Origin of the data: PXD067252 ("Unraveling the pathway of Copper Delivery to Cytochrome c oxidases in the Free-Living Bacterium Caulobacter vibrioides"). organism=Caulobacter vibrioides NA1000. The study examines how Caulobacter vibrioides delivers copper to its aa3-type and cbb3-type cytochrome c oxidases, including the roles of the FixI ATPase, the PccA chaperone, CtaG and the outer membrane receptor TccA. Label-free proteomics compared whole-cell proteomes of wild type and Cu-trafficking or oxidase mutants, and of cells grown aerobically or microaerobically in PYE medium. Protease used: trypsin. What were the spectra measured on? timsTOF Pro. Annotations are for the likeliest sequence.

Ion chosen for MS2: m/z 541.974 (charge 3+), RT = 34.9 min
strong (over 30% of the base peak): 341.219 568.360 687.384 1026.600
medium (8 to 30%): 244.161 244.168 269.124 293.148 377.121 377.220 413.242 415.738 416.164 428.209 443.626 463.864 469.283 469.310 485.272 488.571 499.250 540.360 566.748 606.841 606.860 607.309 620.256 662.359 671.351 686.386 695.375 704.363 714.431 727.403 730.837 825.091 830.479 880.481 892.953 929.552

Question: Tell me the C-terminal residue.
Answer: That is lysine (K).

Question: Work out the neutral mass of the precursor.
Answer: First m/z − 1.00728, then × 3: 1622.900 Da.

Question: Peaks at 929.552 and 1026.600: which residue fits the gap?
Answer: The peaks are 97.048 apart, matching proline (P) with residue mass 97.053.

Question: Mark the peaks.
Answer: y2 at 244.168, y3 at 341.219, b4 at 413.242, y7++ at 415.738, y4 at 469.310, y13+++ at 485.272, y12-NH3++ at 662.359, int. PVVDFK at 686.386, b7 at 695.375, y13++ at 727.403, y7 at 830.479, y8 at 929.552, y9 at 1026.600

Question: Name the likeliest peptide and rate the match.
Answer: VALEGQPVVDFKPPK, probability 99%